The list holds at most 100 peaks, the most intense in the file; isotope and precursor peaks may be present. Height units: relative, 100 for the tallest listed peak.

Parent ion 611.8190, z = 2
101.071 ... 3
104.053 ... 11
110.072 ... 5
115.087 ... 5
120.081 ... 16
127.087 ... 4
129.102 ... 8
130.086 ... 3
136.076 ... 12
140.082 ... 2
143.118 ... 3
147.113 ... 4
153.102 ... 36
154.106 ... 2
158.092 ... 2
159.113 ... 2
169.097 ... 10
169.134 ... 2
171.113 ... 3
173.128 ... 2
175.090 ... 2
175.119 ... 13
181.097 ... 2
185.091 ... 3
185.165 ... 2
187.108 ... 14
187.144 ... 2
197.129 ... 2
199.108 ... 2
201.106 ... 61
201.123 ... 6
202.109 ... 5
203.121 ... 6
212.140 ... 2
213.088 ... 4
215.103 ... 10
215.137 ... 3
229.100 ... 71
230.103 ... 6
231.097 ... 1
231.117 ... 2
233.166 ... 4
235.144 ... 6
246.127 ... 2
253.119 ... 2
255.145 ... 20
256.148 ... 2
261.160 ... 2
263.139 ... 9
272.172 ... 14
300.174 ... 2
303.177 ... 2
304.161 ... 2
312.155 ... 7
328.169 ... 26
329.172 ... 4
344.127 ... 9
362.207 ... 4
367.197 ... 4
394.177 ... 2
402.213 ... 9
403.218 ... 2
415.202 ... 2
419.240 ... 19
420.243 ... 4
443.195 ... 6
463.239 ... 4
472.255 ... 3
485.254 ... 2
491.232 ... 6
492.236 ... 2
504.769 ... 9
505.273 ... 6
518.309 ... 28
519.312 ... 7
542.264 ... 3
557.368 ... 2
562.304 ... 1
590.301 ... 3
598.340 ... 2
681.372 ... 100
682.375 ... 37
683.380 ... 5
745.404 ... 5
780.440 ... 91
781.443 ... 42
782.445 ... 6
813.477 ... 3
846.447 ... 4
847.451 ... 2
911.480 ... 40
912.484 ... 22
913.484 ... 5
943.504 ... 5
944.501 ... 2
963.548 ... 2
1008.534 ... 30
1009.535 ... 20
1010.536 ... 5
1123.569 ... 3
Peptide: VDPMVYVFPR (prob. 99%)
Theoretical neutral mass: 1221.6216 Da
Matched intensity: 83%
Bonds covered: 9 of 9
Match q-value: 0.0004
Organism: Drosophila melanogaster
Order not shown by the fragments: none
Marked peaks:
104.053  imm. M
120.081  imm. F
136.076  imm. Y
158.092  y1-NH3
175.119  y1
185.091  internal-DP-CO
187.108  a2
201.106  internal-PM-CO
202.109  internal-PM-CO iso1
203.121  internal-MV-CO
213.088  internal-DP
215.103  b2
229.100  internal-PM
230.103  internal-PM iso1
231.117  internal-MV
235.144  internal-VY-CO
255.145  y2-NH3
256.148  y2-NH3 iso1
263.139  internal-VY
272.172  y2
312.155  b3
328.169  internal-PMV
329.172  internal-PMV iso1
344.127  internal-DPM
362.207  internal-VYV
394.177  internal-MVY
402.213  y3-NH3
403.218  y3-NH3 iso1
415.202  a4
419.240  y3
420.243  y3 iso1
443.195  b4
491.232  internal-PMVY
492.236  internal-PMVY iso1
504.769  y8++
505.273  y8++ iso1
518.309  y4
519.312  y4 iso1
542.264  b5
590.301  internal-PMVYV
681.372  y5
682.375  y5 iso1
683.380  y5 iso2
780.440  y6
781.443  y6 iso1
782.445  y6 iso2
911.480  y7
912.484  y7 iso1
913.484  y7 iso2
1008.534  y8
1009.535  y8 iso1
1010.536  y8 iso2
1123.569  y9

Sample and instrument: Source species: Drosophila melanogaster. Sample conditions: strain: w1118; material: ovary; genotype: wild type (control); time: 3-5 days old; treatment: Nxf3 immunoprecipitation; extract: anti-Nxf3 immunoprecipitate, on-bead trypsin digest. Digest: trypsin. The instrument in this experiment was Q Exactive HF; ions were fragmented by HCD.